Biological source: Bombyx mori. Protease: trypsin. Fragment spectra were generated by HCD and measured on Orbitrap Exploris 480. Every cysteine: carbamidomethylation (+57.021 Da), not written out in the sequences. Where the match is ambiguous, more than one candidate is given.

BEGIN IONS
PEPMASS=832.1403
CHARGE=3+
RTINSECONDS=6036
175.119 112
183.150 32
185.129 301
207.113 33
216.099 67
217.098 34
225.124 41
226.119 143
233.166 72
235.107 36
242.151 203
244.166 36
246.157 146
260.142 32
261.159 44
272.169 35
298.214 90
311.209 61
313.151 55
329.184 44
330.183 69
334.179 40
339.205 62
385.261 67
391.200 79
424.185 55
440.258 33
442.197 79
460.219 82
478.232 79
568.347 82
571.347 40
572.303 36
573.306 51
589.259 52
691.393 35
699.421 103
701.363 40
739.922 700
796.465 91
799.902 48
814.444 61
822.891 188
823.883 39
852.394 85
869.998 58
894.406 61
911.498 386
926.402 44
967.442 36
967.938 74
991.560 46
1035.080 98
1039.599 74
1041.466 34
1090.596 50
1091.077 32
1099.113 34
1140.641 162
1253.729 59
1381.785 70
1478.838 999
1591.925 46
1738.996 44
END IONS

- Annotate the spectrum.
  175.119: y1 +R
385.261: y3 +PI
699.421: y6 +NSI
814.444: y7 +D
911.498: y8 +P
1039.599: y9 +K
1140.641: y10 +T
1253.729: y11 +I
1381.785: y13 +GA
691.393: y13^2
1478.838: y14 +P
739.922: y14^2
1591.925: y15 +I
796.465: y15^2
1738.996: y16 +F
869.998: y16^2
991.560: y19^2 +GSV
1035.080: y20^2 +S
1099.113: y21^2 +Q
185.129: b2 +AI
298.214: b3 +I
568.347: y5-17
1090.596: y21-17^2
216.099: int QS
226.119: int PGA
233.166: int FI-28
242.151: int IQ
261.159: int FI
329.184: int IQS
334.179: int SVF
339.205: int IPGA
391.200: int GSVF

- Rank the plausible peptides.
  * AIIQSGSVFIPGAITKPDNSIPIR: confident, 99%